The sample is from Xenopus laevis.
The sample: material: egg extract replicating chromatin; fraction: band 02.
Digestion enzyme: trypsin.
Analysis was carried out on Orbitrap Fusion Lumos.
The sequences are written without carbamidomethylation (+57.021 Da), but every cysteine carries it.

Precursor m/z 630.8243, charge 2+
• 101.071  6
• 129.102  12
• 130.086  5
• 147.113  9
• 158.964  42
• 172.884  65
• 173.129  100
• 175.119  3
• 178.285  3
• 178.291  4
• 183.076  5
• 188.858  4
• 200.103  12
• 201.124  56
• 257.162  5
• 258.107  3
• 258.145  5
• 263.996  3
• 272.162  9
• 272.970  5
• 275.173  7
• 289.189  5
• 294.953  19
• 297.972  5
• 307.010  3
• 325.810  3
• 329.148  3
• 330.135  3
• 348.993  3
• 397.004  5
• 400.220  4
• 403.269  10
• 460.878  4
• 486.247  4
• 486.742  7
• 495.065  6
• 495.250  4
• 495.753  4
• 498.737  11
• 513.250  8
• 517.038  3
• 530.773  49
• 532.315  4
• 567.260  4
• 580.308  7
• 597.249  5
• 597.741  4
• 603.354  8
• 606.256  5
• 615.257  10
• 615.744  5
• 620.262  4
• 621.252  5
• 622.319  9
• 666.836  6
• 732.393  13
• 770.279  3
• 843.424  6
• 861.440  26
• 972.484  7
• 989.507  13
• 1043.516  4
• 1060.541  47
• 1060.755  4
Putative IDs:
  TVAQEEAEKQK	secure
Modified residues: none; Monoisotopic mass: 1259.6357 Da; Share of listed intensity explained: 63%; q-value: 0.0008; Precursor neutral mass: 1259.634 Da; Order not fixed by the main ion series: none
Peak assignments: 101.071 -> Q immonium; 129.102 -> y1-H2O; 130.086 -> y1-NH3; 147.113 -> y1; 173.129 -> a2; 200.103 -> int. AQ; 201.124 -> b2; 257.162 -> y2-H2O; 258.145 -> y2-NH3; 272.162 -> b3; 275.173 -> y2; 329.148 -> int. AQE; 400.220 -> b4; 403.269 -> y3; 486.247 -> y8-H2O++; 486.742 -> y8-NH3++; 495.250 -> y8++; 495.753 -> y8++ isotope; 530.773 -> y9++; 532.315 -> y4; 580.308 -> y10++; 603.354 -> y5; 622.319 -> parent-NH3++; 732.393 -> y6; 843.424 -> y7-H2O; 861.440 -> y7; 972.484 -> y8-NH3; 989.507 -> y8; 1043.516 -> y9-NH3; 1060.541 -> y9